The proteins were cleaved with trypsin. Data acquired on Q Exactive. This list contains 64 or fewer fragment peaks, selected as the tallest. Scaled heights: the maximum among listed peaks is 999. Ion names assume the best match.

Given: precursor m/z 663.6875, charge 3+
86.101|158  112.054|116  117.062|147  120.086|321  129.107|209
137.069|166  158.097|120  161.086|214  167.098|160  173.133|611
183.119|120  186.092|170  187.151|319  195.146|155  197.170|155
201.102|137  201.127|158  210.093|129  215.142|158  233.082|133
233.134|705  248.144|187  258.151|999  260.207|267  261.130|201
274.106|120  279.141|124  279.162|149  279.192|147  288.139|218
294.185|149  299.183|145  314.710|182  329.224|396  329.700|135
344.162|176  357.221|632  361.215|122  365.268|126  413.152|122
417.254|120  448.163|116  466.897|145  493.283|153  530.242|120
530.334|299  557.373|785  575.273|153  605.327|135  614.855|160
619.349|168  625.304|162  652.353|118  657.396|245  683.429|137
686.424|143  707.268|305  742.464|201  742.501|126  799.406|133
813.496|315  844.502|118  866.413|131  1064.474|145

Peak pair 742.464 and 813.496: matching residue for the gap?
For a gap of 71.032, the match is alanine (A), with residue mass 71.037.

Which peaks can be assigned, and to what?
{"86.10": "immonium L/I", "129.11": "y1-H2O+", "173.13": "a2+", "183.12": "b2-H2O+", "187.15": "y3++", "201.13": "b2+", "258.15": "b3+", "260.21": "y2+", "279.19": "y5++", "299.18": "internal-LAN", "314.71": "y6++", "329.22": "a4+", "357.22": "b4+", "557.37": "y5+", "707.27": "internal-PYSDED", "742.46": "y7+", "813.50": "y8+"}

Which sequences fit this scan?
SIGVPYSDEDLANAPSLLK
ID confidence: very strong, 99%

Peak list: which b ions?
b2, b3 and b4.

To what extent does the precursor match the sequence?
Computed m/z 663.6774, giving +15.3 ppm error.

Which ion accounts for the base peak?
Ion b3+ is the peak at m/z 258.151: the first 3 residues (SIG), charge 1+.